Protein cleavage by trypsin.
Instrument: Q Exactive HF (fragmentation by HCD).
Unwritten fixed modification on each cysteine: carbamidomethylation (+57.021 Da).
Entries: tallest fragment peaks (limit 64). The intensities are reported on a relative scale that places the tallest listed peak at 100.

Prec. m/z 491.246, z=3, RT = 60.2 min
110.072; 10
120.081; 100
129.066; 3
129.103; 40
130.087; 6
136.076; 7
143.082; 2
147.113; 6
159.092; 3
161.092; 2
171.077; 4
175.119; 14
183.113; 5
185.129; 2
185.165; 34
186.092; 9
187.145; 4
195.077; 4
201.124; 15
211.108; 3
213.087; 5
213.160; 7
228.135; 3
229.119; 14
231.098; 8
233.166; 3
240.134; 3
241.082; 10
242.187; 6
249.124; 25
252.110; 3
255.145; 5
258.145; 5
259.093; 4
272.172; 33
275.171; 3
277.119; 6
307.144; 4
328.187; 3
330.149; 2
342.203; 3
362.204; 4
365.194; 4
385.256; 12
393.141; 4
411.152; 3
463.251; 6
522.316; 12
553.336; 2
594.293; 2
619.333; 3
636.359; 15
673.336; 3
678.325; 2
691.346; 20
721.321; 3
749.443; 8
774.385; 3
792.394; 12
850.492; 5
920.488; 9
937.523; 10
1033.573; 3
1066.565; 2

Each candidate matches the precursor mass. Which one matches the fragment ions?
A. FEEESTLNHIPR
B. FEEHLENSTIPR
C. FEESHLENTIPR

FEEESTLNHIPR, candidate A. Matched b and y ions: 10 for A, 5 for B and 6 for C.

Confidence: 0.99
Labelled peaks: 120.081 Imm-F, 272.172 y2, 249.124 a2, 636.359 y5, 175.119 y1, 385.256 y3, 522.316 y4, 110.072 Imm-H, 937.523 y8, 241.082 int. EE-H2O, 920.488 y8-NH3, 231.098 int. EE-CO, 749.443 y6, 277.119 b2, 850.492 y7, 255.145 y2-NH3, 259.093 int. EE, 365.194 int. LNH, 619.333 y5-NH3, 252.110 int. NH, 228.135 int. LN, 1066.565 y9